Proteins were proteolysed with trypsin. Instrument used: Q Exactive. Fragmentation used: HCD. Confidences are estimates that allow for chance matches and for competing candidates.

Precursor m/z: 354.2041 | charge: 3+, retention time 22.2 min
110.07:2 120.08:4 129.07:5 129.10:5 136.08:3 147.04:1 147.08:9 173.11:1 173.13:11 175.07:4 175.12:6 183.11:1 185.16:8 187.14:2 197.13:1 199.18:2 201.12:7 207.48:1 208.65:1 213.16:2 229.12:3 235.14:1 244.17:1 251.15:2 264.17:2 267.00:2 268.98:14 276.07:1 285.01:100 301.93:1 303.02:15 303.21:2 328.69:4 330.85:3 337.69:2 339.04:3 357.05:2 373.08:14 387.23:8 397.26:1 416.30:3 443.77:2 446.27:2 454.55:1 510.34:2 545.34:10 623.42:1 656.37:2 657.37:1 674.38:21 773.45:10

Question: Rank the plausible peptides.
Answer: SSIVQ[+0.9840]ELKR (0.99)

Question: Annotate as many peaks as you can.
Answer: 147.08 a2+, 175.07 b2+, 175.12 y1+, 208.65 y3++, 264.17 y4-H2O++, 303.21 y2+, 328.69 y5-H2O++, 337.69 y5++, 416.30 y3+, 443.77 y7++, 545.34 y4+, 656.37 y5-H2O+, 674.38 y5+, 773.45 y6+

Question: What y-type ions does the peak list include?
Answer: y1, y2, y3, y4, y5, y6 and y7.

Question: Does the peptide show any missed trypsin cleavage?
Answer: The count is 1, after K8.

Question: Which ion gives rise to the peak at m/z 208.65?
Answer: m/z 208.65 is labelled y3++, which refers to the last 3 residues (LKR), charge 2+.

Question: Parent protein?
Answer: Histidine kinase/HSP90-like ATPase domain-containing protein (BJF96_g10073, A0AA44W839), residues 613 to 621 (shared; other genes: 1).